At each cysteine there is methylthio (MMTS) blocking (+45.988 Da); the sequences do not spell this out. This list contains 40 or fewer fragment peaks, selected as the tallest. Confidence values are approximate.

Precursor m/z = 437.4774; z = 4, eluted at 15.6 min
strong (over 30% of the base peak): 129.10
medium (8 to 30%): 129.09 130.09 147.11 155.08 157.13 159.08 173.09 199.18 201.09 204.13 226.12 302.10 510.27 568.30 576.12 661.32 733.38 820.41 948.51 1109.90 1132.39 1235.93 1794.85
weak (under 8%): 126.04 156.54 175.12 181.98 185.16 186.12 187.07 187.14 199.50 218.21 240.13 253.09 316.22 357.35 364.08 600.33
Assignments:
| m/z | ion |
|---|---|
| 129.10 | y1-H2O |
| 130.09 | y1-NH3 |
| 147.11 | y1 |
| 199.18 | a2 |
| 302.10 | int DAD |
| 510.27 | y9++ |
| 733.38 | y6 |
| 820.41 | y7 |
| 948.51 | y8 |
Putative peptide: LLAEDADAKSDEVSRK
Est. probability: 0.90
Modifications: none
Monoisotopic mass: 1745.8796 Da
Explained intensity: 45%
Bonds covered: 5 of 15
From protein: Tropomyosin-1 isoform X1 (LOC103507752, A0A1S4EA30)
Protein's organism: Diaphorina citri

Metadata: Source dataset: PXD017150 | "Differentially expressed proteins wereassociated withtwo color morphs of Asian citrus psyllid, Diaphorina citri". Sampled organism(s): Diaphorina citri. enzyme=trypsin. Spectra were acquired on Q Exactive.